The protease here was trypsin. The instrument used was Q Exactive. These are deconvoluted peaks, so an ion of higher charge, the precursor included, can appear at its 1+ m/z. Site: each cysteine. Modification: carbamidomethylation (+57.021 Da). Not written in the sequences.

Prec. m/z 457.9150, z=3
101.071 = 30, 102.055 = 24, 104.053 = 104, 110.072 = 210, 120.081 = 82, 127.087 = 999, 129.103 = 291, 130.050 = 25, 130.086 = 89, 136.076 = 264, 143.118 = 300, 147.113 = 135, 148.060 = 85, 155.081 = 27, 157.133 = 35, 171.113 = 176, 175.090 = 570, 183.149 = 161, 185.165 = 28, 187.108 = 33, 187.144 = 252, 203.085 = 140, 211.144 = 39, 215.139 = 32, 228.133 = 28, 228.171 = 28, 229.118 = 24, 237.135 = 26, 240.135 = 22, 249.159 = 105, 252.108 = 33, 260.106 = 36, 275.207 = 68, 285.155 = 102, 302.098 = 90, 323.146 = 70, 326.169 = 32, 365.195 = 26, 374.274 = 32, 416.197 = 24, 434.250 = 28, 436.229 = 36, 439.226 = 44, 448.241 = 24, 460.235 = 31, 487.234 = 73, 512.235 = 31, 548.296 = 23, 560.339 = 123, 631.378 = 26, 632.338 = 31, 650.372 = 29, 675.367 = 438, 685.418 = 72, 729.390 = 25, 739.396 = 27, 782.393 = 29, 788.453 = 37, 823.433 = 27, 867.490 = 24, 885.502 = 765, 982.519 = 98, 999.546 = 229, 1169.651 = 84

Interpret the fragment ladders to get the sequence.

The precursor is at m/z 457.9150, its charge is 3+, and its neutral mass is 1370.723 Da.

y ladder from the C-terminus, baseline water + proton = 19.018:
y1 147.113: +128.095 = K
y2 275.207: +128.094 = K
y3 374.274: +99.067 = V
y 560.339: +186.065 = a gap (could be W, or A + D, or E + G, in either order)
y 675.367: +115.028 = D
y 788.453: +113.086 = L/I
y 885.502: +97.049 = P
y 999.546: +114.044 = N
y 1169.651: +170.105 = a gap (could be A + V, or G + L/I, in either order)
From the last y ion to the whole peptide (MH+): 202.08 = a gap (could be A + M, or T + T, in either order)

b ions, from the N-terminus, starting at a proton (1.007):
b2 203.085: +202.078 = a gap (could be A + M, or D + S, or T + T, in either order)
b3 260.106: +57.021 = G
b5 487.234: +227.128 = a gap (could be A + R, or L/I + N, or Q + V, in either order)

b 260.106 plus y 999.546 differs from the neutral mass plus two protons by 113.09 = L/I

Putting the steps together: [202.078 Da]GLNPLD[186.065 Da]VKK. This is not a full sequence. L is written for L/I.

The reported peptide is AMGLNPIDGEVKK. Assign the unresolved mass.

202.078: AM, 202.078 by calculation
186.065: GE, 186.064 by calculation
Calculated mass 1370.723 Da; observed 1370.723 Da.

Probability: 0.99
Peaks accounted for: 102.055 immonium E; 104.053 immonium M; 129.103 y_1-H2O; 130.086 y_1-NH3; 143.118 int GL-CO; 147.113 y_1; 171.113 int GL; 175.090 a_2; 183.149 int PI-CO; 203.085 b_2; 211.144 int PI; 228.133 int LN; 228.171 int VK; 229.118 int ID; 260.106 b_3; 275.207 y_2; 285.155 int GLN; 302.098 int DGE; 326.169 int PID; 374.274 y_3; 416.197 int MGLN; 434.250 y_8-H2O^2+; 487.234 b_5; 512.235 int PIDGE; 560.339 y_5; 675.367 y_6; 788.453 y_7; 867.490 y_8-H2O; 885.502 y_8; 982.519 y_9-NH3; 999.546 y_9; 1169.651 y_11